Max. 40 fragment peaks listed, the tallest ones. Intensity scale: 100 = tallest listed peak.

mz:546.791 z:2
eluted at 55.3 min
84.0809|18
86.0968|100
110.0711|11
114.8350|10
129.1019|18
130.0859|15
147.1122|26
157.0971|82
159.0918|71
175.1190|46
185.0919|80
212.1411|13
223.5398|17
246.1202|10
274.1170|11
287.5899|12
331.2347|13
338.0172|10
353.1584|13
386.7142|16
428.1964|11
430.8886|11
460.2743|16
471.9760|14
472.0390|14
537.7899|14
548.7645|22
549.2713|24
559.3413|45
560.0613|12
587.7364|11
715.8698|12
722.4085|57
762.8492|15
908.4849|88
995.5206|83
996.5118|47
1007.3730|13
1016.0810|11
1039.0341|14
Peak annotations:
K-NH3 immonium: 84.08
L/I immonium: 86.10
y1-H2O: 129.10
y1-NH3: 130.09
y1: 147.11
a2: 157.10
W immonium: 159.09
b2: 185.09
SW internal: 274.12
y3: 331.23
b3-H2O: 353.16
y4: 460.27
prec-H2O²⁺: 537.79
y5: 559.34
y6: 722.41
y7: 908.48
y8: 995.52
Sequences that fit:
#1 PSWYVEALK [99%]
Modifications: none
Formula: C53H77N11O14
Backbone bonds with an ion: 7 of 8
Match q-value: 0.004
Source protein: C-phycocyanin alpha subunit (cpcA, Q54715)
Residues: 126-134
Cleavage: one end was not made by the enzyme

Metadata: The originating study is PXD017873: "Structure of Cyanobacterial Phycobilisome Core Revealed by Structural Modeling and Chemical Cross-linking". The sample analysed here came from Synechocystis sp. PCC 6803 substr. GT-S. The sample: treatment: BS3 chemical cross-linking. Proteolysis: trypsin. MS instrument: Q Exactive HF.